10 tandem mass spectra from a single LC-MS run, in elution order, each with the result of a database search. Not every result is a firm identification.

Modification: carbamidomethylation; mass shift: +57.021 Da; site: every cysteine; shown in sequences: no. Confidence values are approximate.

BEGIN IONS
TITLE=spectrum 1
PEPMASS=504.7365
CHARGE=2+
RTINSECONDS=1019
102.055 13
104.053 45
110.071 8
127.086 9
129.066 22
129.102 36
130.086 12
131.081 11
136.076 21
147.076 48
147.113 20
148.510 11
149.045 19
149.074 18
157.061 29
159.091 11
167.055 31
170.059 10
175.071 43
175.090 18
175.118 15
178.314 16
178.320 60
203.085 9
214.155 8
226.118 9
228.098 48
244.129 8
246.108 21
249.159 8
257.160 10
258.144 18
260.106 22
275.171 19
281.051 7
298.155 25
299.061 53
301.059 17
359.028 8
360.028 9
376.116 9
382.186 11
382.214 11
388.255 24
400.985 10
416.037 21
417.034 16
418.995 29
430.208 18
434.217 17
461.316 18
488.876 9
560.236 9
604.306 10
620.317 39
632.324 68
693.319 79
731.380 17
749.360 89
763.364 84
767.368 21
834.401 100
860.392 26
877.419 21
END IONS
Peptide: SSAMEDIQK
Confidence: strong, 95%
Modifications: none; Error: -0.9 ppm; Neutral mass: 1007.458 Da
Fragment assignments: immonium E = 102.055; immonium M = 104.053; y1-H2O = 129.102; y1-NH3 = 130.086; a2 = 147.076; y1 = 147.113; b2-H2O = 157.061; b2 = 175.071; b3-H2O = 228.098; b3 = 246.108; y2-H2O = 257.160; y2-NH3 = 258.144; y2 = 275.171; int MED = 376.116; y6^2 = 382.186; y3 = 388.255; y5 = 632.324; y6 = 763.364; y7 = 834.401
Further peaks fit a co-eluting peptide: MQESVMQR (2+, m/z 504.73): y1 = 175.118; b2 = 260.106; y3 = 434.217; y5 = 620.317; y6 = 749.360; y7 = 877.419

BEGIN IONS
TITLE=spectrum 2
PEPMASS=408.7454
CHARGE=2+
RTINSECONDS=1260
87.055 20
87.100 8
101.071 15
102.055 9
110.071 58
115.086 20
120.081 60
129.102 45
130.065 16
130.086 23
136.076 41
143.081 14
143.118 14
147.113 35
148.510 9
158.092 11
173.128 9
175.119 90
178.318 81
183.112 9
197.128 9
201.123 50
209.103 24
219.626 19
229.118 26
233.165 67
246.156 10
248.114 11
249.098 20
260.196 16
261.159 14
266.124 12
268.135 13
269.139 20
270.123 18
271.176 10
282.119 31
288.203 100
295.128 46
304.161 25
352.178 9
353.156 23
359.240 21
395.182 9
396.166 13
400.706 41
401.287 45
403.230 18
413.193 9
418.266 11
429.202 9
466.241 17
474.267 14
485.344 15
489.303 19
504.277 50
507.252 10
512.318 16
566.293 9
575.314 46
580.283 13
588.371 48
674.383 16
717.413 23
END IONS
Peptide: VEVAGTLK
Confidence: strong, 90%
Modifications: none; Error: +1.2 ppm; Neutral mass: 815.476 Da
Fragment assignments: immonium E = 102.055; y1-H2O = 129.102; y1-NH3 = 130.086; y1 = 147.113; a2 = 201.123; b2 = 229.118; y2 = 260.196; y4 = 418.266; y5 = 489.303; y6 = 588.371; y7 = 717.413
Further peaks fit a co-eluting peptide: SGHALNNQLLR (3+, m/z 408.23): y1 = 175.119; b3 = 282.119; y2 = 288.203; b4 = 353.156; y3 = 401.287; b5 = 466.241; b6 = 580.283

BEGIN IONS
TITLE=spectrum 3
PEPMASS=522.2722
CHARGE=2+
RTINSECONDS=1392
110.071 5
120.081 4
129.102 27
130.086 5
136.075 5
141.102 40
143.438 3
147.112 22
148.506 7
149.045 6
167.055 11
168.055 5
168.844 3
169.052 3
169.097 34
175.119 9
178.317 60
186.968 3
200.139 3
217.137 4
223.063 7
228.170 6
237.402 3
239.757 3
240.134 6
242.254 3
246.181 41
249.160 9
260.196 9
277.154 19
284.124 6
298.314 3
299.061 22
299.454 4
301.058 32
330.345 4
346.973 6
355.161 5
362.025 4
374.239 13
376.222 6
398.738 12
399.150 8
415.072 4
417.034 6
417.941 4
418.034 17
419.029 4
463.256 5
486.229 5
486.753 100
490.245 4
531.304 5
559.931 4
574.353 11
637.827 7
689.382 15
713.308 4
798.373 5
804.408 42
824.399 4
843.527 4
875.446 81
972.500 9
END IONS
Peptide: unidentified
Neutral mass: 1042.530 Da

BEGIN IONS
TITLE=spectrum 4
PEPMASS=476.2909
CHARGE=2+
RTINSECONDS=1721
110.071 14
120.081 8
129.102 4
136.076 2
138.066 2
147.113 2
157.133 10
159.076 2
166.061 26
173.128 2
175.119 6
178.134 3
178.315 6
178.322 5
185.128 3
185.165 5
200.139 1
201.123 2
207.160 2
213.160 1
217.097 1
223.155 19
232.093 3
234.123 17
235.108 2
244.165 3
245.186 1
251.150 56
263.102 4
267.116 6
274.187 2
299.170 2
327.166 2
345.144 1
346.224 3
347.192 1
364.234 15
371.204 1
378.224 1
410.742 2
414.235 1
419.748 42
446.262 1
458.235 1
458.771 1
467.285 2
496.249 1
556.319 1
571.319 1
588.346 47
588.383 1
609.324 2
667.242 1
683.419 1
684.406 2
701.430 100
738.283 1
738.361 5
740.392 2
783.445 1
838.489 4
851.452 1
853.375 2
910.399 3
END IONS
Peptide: IHLLSNVR
Confidence: moderate, 80%
Neutral mass: 950.567 Da
Fragment assignments: immonium H = 110.071; int LS-CO = 173.128; y1 = 175.119; int LS = 201.123; a2 = 223.155; b2 = 251.150; y2 = 274.187; b3-H2O = 346.224; b3 = 364.234; y3-NH3 = 371.204; y7-H2O^2 = 410.742; int LSNV = 414.235; y7^2 = 419.748; y4-NH3 = 458.235; p-H2O^2 = 467.285; y5-NH3 = 571.319; y5 = 588.346; y6-H2O = 683.419; y6-NH3 = 684.406; y6 = 701.430; y7 = 838.489

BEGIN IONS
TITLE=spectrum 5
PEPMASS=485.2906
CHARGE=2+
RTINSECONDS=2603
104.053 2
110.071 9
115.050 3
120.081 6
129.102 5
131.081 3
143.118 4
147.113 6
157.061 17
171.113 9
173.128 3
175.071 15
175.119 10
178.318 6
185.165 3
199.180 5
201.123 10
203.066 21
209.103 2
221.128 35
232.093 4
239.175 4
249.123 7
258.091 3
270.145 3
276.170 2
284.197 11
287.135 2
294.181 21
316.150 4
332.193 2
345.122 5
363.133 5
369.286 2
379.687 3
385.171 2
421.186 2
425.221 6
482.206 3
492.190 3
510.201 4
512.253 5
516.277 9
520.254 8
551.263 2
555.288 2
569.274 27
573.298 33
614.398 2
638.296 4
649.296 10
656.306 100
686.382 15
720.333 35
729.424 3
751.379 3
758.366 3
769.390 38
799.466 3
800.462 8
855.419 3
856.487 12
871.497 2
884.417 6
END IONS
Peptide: IGLIGPSGAGK
Confidence: very strong, 98%
Modifications: none; Error: +1.2 ppm; Neutral mass: 968.567 Da
Fragment assignments: y1-H2O = 129.102; a2 = 143.118; y1 = 147.113; b2 = 171.113; b3 = 284.197; y4 = 332.193; y6 = 516.277; y7-H2O = 555.288; y7 = 573.298; y8 = 686.382; y9 = 799.466; y10 = 856.487
Further peaks fit a co-eluting peptide: SDISGSMFK (2+, m/z 486.23): b2 = 203.066; y2 = 294.181; b3 = 316.150; y3 = 425.221; y4 = 512.253; y5 = 569.274; y6 = 656.306; y7 = 769.390; y8 = 884.417

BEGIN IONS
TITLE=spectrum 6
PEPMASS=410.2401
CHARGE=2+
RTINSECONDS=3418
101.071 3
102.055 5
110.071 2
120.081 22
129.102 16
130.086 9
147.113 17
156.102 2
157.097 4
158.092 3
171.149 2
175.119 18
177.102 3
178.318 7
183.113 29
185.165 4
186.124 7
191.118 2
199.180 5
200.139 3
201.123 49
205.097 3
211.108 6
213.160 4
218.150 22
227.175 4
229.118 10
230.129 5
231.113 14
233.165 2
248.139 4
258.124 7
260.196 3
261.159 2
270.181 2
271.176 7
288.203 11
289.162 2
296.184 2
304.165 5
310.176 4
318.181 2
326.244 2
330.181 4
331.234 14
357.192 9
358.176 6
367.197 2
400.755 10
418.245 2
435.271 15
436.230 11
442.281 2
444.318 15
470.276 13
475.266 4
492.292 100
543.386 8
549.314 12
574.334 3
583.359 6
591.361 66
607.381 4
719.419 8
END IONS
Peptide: EVVGFLR
Confidence: strong, 90%
Modifications: none; Error: +0.7 ppm; Neutral mass: 818.466 Da
Fragment assignments: a1 = 102.055; immonium F = 120.081; y1-NH3 = 158.092; y1 = 175.119; int GF-CO = 177.102; a2 = 201.123; int GF = 205.097; b2-H2O = 211.108; b2 = 229.118; int FL-CO = 233.165; int FL = 261.159; y2-NH3 = 271.176; y2 = 288.203; y5^2 = 296.184; int VGF = 304.165; b3-H2O = 310.176; int GFL = 318.181; b4-H2O = 367.197; y3-NH3 = 418.245; y3 = 435.271; y4-NH3 = 475.266; y4 = 492.292; y5-NH3 = 574.334; y5 = 591.361
Further peaks fit a co-eluting peptide: VGIIFGGR (2+, m/z 409.75): b2 = 157.097; b3 = 270.181; y3 = 289.162; y4 = 436.230; y5 = 549.314; y7 = 719.419

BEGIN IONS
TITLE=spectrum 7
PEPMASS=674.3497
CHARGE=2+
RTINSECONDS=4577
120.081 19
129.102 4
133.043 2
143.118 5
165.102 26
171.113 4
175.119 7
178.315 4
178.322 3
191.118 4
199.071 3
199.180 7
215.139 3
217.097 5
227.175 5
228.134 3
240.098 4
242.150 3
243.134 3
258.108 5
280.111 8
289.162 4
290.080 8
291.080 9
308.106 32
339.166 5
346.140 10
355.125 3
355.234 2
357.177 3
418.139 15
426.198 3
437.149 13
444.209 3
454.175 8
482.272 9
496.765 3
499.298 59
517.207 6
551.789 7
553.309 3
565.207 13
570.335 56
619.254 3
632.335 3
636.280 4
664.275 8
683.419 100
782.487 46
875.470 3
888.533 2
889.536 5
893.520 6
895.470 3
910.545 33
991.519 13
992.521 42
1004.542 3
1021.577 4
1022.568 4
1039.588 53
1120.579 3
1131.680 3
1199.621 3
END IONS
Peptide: unknown
Neutral mass: 1346.685 Da
Part of the spectrum fits: FCEQVLAPLNR (2+, m/z 673.85): y1 = 175.119; y2 = 289.162; b2 = 308.106; b3 = 437.149; y4 = 499.298; b4 = 565.207; y5 = 570.335; b5 = 664.275; y6 = 683.419; y7 = 782.487; y8 = 910.545; y9 = 1039.588; y10 = 1199.621

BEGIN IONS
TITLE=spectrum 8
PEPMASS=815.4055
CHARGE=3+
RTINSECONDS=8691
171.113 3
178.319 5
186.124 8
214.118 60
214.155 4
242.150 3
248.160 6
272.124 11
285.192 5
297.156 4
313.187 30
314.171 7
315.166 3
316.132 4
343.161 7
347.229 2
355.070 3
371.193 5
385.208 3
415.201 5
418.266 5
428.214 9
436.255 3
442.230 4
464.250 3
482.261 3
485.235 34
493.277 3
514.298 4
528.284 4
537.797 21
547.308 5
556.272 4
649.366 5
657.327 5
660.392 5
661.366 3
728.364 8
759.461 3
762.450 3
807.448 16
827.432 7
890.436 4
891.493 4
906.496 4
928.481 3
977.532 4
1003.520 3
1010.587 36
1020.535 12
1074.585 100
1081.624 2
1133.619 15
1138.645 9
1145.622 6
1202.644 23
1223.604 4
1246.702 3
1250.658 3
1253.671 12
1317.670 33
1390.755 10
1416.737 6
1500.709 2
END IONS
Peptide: VCSAALQTLGGYGYLNDFPLER
Confidence: weak, 60%
Neutral mass: 2443.195 Da
Fragment assignments: y4 = 514.298; y5 = 661.366; y7 = 890.436; y8 = 1003.520; y10 = 1223.604; y13 = 1500.709

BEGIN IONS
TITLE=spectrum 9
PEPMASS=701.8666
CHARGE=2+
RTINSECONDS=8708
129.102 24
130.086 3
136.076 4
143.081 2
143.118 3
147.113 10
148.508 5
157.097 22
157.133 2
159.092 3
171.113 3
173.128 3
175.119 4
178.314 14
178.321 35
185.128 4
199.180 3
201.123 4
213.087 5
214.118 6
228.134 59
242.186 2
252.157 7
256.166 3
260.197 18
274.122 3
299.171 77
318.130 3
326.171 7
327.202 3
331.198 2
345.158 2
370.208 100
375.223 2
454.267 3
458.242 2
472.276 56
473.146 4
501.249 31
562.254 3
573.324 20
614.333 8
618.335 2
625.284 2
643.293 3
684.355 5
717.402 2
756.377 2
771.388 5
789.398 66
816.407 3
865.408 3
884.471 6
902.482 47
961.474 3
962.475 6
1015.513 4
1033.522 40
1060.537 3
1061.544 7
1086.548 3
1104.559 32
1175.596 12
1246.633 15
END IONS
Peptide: unassigned
Neutral mass: 1401.719 Da

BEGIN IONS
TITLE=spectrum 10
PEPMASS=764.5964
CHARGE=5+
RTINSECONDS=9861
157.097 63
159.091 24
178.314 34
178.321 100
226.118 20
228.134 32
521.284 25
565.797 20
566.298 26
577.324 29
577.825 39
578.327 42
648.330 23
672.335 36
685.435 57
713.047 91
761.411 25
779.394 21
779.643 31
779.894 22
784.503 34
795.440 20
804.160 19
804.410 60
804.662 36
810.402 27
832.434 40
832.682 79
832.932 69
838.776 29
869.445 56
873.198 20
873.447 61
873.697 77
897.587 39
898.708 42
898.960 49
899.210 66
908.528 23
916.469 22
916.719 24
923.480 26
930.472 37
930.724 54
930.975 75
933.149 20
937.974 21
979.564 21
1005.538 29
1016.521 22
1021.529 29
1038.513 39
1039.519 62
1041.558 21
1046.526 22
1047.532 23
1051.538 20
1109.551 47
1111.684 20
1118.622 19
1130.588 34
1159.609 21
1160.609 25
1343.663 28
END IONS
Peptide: unknown
Neutral mass: 3817.946 Da

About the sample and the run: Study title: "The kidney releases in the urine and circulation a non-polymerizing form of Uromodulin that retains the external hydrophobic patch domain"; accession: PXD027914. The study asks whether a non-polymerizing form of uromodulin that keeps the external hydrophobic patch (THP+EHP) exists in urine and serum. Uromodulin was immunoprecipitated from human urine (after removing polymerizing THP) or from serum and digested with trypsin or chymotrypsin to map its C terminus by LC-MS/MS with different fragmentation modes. Sample details: organism: Homo sapiens; method: Orbitrap Fusion Lumos, trypsin digest, EThcD. Enzyme used for proteolysis: trypsin. MS/MS fragmentation: HCD.